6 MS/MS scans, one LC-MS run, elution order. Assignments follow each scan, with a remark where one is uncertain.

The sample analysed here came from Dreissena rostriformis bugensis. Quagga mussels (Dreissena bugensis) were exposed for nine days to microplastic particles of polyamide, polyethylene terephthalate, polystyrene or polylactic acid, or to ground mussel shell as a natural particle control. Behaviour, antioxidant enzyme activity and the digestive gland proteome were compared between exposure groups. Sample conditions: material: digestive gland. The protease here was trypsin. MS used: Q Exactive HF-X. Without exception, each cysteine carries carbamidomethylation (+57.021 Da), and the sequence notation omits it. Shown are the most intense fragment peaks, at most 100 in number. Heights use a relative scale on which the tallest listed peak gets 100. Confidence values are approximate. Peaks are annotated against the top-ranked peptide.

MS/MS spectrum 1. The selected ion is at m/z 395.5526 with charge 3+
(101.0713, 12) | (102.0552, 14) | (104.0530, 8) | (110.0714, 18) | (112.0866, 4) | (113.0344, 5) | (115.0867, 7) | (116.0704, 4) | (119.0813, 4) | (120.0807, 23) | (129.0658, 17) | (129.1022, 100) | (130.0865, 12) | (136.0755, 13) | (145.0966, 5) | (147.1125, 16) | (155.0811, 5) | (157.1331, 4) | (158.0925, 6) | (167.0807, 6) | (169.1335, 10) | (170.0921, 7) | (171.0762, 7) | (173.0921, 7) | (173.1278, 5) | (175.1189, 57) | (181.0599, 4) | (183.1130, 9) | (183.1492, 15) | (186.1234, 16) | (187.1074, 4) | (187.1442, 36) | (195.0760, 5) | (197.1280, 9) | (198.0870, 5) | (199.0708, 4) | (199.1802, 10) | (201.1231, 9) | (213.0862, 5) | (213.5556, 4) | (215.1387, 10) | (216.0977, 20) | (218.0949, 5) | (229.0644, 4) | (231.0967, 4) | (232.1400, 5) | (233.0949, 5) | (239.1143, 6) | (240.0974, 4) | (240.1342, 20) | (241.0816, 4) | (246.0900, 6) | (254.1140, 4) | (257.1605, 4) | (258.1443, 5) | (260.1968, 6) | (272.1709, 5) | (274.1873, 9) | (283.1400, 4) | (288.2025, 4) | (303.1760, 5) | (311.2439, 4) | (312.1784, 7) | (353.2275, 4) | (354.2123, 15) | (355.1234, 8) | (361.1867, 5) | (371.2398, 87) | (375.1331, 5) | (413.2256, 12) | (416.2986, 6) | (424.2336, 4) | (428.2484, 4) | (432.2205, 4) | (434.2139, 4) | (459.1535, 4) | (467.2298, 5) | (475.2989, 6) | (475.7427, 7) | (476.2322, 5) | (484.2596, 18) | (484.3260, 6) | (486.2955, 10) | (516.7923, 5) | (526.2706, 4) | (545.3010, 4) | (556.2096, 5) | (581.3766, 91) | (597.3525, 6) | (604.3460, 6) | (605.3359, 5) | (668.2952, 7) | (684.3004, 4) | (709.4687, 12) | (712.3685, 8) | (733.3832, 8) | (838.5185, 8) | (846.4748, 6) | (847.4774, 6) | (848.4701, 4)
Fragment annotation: none
Possible sequences: none found

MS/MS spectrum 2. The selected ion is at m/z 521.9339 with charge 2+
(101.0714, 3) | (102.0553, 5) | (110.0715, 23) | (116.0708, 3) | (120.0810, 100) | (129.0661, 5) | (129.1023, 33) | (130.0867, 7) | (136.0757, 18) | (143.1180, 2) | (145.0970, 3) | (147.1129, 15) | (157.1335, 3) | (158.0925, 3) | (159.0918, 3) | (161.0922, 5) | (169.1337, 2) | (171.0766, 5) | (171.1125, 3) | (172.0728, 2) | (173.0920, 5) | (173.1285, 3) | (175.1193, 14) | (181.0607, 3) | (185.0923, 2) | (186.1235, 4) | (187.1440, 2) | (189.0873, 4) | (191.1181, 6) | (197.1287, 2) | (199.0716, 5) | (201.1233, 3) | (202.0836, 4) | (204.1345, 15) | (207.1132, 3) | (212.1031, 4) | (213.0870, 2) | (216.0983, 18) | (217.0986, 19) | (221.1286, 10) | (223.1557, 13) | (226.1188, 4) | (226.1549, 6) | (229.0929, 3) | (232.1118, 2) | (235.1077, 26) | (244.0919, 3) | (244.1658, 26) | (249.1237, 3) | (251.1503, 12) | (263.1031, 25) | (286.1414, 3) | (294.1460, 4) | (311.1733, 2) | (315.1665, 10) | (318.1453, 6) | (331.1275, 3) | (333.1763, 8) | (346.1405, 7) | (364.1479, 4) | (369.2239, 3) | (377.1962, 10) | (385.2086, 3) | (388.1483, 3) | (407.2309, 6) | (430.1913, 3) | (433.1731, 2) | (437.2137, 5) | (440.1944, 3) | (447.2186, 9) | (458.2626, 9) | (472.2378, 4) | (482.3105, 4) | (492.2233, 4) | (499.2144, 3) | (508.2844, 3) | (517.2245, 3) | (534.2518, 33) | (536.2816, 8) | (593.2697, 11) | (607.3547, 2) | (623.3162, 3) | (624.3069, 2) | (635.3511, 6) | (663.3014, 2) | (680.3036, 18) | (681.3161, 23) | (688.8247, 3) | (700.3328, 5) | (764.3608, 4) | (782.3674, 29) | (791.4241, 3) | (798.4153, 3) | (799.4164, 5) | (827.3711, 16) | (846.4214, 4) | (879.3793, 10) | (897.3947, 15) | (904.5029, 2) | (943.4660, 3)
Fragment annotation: none
Possible sequences: no peptide assigned

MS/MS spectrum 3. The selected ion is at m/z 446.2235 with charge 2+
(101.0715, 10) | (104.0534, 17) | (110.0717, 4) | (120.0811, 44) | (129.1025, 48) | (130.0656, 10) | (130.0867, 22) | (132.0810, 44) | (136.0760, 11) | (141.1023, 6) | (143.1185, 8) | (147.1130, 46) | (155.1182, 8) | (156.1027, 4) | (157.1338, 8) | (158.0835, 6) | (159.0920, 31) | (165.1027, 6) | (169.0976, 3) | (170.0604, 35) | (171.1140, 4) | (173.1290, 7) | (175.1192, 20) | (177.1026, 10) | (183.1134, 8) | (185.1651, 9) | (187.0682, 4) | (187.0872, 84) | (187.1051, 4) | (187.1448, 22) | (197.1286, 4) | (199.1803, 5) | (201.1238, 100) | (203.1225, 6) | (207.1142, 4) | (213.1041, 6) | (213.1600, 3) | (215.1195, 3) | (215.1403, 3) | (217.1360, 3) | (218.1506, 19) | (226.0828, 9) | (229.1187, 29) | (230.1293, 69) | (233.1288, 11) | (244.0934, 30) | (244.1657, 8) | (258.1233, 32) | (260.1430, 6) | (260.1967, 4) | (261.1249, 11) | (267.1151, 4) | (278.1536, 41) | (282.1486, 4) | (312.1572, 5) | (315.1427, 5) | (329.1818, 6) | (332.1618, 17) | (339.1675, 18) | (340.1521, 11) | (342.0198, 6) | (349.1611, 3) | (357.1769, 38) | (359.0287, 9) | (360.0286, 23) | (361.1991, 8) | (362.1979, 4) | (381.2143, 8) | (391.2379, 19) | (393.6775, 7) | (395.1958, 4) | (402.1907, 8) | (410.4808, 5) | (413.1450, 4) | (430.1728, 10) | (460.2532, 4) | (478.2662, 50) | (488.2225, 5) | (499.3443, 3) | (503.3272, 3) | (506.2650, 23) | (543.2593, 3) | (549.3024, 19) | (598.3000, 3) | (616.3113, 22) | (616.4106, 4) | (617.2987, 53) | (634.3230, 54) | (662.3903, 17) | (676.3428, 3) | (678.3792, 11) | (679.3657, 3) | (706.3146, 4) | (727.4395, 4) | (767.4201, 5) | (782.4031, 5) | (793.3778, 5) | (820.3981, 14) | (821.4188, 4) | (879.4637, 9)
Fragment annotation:
ion	m/z
y1	147.1130
y2	278.1536
y3	391.2379
y4	506.2650
y5	634.3230
y6	820.3981
b2	258.1233
y1-H2O	129.1025
y1-NH3	130.0867
y2-H2O	260.1430
y2-NH3	261.1249
y5-H2O	616.3113
y5-NH3	617.2987
y6-NH3 2+	402.1907
a2	230.1293
int(QDI)	357.1769
int(WQD)	430.1728
int(WQDI)	543.2593
immonium Q	101.0715
immonium M	104.0534
immonium W	159.0920
Possible sequences: {"AWQDIMK": "98%"}
Molecular formula: C40H62N10O11S
Precursor error: +0.5 ppm
Order not shown by the fragments: none

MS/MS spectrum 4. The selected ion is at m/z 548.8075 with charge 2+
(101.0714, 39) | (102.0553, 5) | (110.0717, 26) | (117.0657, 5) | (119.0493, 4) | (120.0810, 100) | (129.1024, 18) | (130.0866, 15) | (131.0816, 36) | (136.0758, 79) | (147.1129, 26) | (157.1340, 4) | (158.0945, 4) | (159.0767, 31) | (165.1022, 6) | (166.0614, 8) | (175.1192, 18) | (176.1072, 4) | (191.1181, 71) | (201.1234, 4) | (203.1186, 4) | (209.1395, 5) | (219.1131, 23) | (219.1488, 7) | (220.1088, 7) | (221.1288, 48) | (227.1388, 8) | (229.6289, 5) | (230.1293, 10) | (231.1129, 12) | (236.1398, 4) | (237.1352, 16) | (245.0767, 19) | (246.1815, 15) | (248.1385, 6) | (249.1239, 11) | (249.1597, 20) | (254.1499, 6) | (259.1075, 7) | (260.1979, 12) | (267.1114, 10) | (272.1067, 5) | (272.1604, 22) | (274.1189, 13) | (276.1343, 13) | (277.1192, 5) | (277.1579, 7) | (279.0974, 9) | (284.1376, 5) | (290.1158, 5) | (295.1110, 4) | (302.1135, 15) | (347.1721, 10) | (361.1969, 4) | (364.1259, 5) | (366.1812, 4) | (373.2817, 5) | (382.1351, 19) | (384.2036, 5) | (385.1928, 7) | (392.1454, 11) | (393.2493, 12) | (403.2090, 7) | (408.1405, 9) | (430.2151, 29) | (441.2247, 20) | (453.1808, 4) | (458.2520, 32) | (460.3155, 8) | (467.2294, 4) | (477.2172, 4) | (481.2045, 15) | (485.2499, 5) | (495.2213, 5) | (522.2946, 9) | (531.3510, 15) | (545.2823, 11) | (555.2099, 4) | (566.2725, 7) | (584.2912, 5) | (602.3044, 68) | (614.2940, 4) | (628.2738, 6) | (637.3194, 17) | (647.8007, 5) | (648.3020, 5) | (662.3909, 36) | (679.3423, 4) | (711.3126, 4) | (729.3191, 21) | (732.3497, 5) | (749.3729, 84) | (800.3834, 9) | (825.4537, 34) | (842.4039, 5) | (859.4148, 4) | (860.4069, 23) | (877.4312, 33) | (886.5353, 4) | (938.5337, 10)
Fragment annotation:
ion	m/z
y1	147.1129
y2	260.1979
y3	373.2817
y4	460.3155
y5	531.3510
y6	662.3909
b2	201.1234
y1-H2O	129.1024
y1-NH3	130.0866
immonium F	120.0810
Possible sequences: {"SLFSMASLLK": "90%"}
Molecular formula: C50H85N11O14S
Precursor error: +0.6 ppm
Order not shown by the fragments: S1-L2, F3-S4

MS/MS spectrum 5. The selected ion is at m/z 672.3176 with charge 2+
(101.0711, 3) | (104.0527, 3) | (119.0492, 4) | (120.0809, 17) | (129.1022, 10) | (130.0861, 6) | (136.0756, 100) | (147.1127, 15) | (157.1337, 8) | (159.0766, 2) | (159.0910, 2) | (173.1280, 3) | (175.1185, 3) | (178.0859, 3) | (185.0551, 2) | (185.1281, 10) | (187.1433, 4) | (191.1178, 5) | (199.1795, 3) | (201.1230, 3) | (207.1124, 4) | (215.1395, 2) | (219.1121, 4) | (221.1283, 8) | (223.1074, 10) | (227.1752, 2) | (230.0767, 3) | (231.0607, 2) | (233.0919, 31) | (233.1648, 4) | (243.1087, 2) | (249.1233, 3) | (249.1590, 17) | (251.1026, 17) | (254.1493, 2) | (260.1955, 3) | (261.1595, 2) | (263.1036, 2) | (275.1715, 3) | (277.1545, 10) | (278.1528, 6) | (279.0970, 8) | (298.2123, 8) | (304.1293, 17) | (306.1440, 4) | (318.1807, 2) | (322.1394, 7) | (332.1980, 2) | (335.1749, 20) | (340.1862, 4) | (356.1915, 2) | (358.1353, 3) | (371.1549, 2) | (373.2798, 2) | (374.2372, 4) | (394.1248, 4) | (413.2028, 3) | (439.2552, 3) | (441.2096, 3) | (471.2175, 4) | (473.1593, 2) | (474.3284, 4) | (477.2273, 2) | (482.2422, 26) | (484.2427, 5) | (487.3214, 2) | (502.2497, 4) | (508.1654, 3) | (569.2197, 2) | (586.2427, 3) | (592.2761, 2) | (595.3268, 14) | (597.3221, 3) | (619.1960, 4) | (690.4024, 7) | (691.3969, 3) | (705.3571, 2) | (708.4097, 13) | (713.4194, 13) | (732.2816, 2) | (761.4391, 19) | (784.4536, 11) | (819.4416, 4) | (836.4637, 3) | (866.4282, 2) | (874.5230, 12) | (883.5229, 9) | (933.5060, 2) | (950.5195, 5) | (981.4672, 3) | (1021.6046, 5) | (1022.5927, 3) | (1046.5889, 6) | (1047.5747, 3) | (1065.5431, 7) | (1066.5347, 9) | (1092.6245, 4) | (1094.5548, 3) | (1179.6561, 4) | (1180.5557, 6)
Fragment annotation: none
Possible sequences: none found
Part of the spectrum fits: YSAFLASETLIK/2 at m/z 671.87, with y1 147.1127, b2 251.1026, y2 260.1955, b3 322.1394, y3 373.2798, y4 474.3284, y6 690.4024, y7 761.4391, y8 874.5230, y10 1092.6245, y11 1179.6561

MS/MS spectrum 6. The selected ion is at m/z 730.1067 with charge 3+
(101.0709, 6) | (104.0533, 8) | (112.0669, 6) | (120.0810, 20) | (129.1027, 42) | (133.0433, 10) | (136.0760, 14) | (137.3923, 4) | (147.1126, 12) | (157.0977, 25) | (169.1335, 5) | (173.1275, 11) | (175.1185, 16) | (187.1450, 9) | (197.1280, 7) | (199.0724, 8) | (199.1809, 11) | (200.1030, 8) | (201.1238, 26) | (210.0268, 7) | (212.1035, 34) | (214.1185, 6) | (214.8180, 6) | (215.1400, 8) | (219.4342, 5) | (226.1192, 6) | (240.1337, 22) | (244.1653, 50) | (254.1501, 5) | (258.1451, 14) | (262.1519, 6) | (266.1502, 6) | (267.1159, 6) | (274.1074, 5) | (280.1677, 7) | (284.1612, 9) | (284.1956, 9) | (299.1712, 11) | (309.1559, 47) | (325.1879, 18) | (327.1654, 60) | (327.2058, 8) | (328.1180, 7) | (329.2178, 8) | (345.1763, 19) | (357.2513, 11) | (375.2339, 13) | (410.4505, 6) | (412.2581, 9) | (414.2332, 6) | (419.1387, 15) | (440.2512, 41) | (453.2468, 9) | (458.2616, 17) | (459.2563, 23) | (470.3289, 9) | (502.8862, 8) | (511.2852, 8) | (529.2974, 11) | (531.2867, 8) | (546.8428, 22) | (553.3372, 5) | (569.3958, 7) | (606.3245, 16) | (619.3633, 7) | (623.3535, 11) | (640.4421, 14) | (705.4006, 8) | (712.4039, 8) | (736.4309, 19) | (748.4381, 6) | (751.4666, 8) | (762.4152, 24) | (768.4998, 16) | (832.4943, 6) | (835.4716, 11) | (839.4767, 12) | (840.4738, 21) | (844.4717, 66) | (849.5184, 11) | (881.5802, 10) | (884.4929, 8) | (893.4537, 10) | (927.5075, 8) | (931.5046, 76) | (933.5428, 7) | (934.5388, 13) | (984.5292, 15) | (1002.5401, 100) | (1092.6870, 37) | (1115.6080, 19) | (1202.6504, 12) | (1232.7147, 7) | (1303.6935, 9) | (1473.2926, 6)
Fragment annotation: none
Possible sequences: no confident match